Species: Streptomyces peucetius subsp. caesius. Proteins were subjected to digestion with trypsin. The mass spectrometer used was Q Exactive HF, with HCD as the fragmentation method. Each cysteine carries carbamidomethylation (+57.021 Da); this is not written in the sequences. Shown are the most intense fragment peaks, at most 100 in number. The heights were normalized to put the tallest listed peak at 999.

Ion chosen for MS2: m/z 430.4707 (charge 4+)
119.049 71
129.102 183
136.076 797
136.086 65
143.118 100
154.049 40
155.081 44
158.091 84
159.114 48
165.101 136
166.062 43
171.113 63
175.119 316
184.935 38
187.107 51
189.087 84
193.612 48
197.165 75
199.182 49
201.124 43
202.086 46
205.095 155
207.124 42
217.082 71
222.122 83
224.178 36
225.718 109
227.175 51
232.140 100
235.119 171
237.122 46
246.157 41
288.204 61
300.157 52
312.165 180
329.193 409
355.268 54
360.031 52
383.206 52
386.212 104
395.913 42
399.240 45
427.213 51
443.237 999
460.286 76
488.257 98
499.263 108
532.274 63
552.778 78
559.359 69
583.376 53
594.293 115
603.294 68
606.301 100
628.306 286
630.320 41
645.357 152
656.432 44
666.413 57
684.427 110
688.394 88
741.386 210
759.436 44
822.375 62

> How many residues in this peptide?
A total of 15 residues.

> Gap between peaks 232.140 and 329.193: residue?
Measured gap 97.053 versus residue mass 97.053: a match to proline (P).

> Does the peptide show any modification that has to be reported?
Negative.

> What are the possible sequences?
#1 NRLDEIPHETANPGR (99%)

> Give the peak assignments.
| m/z | ion |
|---|---|
| 155.081 | int PG |
| 158.091 | y1-NH3 |
| 165.101 | y3++ |
| 175.119 | y1 |
| 207.124 | int PH-CO |
| 222.122 | y4++ |
| 232.140 | y2 |
| 235.119 | int PH |
| 312.165 | y3-NH3 |
| 329.193 | y3 |
| 443.237 | y4 |
| 488.257 | b8++ |
| 499.263 | b4 |
| 552.778 | b9++ |
| 594.293 | b10-H2O++ |
| 603.294 | b10++ |
| 628.306 | b5 |
| 741.386 | b6 |

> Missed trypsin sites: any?
Cleavage did not occur after R2; the total is 1.

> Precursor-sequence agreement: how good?
Theoretical m/z = 430.4697, thus error = +2.4 ppm.

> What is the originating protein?
Insulinase family protein (OGH68_27900, A0ABY6IIH3), residues 140 to 154.